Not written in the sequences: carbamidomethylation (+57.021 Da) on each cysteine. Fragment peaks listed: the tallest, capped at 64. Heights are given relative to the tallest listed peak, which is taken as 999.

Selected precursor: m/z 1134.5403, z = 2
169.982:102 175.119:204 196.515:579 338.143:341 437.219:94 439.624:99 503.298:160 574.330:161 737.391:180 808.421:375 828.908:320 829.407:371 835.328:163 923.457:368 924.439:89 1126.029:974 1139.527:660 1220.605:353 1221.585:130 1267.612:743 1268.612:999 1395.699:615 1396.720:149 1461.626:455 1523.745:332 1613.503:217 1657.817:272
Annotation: 175.12 y1, 503.30 y5, 574.33 y6, 737.39 y7, 808.42 y8, 923.46 y9, 1126.03 p-NH3++, 1139.53 y11, 1267.61 y12, 1268.61 y12 iso1, 1395.70 y13
Proposed peptides:
- EQQETEQKKTDDAYAGATVR, good
Modified residues: none | Chemical formula: C93H150N28O38 | Theoretical neutral mass: 2267.0666 Da | Intensity explained: 57% | Bonds covered: 9 of 19 | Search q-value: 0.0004 | Species: Sordaria macrospora | Order taken from the database: E1-Q7, T10-D11, G16-V19

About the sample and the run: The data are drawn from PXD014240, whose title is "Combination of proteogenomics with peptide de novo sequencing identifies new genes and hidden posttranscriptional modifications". Origin (species): Sordaria macrospora. Sample conditions: strain: R19027 (wild type); genotype: wild type; genome: PRJNA391581; material: mycelium; time: 7 days; medium: BMM liquid medium; method: trypsin digestion, pH 8. For digestion, trypsin was used.